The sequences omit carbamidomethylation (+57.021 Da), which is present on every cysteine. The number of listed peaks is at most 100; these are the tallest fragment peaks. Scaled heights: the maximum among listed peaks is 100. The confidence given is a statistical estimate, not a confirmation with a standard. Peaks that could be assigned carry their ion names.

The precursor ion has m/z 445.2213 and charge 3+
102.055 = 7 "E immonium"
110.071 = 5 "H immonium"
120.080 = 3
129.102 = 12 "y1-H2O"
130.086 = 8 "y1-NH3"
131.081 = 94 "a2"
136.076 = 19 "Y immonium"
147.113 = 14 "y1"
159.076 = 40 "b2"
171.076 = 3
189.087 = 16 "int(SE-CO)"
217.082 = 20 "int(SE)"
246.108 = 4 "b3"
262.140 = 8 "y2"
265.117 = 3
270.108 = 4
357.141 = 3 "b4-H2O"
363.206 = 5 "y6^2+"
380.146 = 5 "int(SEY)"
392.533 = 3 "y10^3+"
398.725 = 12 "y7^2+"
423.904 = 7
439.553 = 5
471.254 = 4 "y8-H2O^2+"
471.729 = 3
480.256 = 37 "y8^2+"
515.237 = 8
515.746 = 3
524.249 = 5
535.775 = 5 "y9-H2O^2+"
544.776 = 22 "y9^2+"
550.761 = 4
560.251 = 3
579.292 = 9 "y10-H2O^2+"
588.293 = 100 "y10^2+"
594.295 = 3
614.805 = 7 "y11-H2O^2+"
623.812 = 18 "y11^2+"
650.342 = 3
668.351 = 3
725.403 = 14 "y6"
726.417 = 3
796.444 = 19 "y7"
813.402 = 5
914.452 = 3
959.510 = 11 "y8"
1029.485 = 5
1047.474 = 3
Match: SASEYAHRGLDK
Probability correct: 99%
Theoretical neutral mass: 1332.6422 Da
Error: -0.1 ppm
Intensity explained: 87%
Bond coverage: 8 of 11
From protein: Perilipin-3 (PLIN3, O60664)
Residues: 91-102
Species: Homo sapiens

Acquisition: The sample was obtained from Homo sapiens. Fragmentation type: HCD.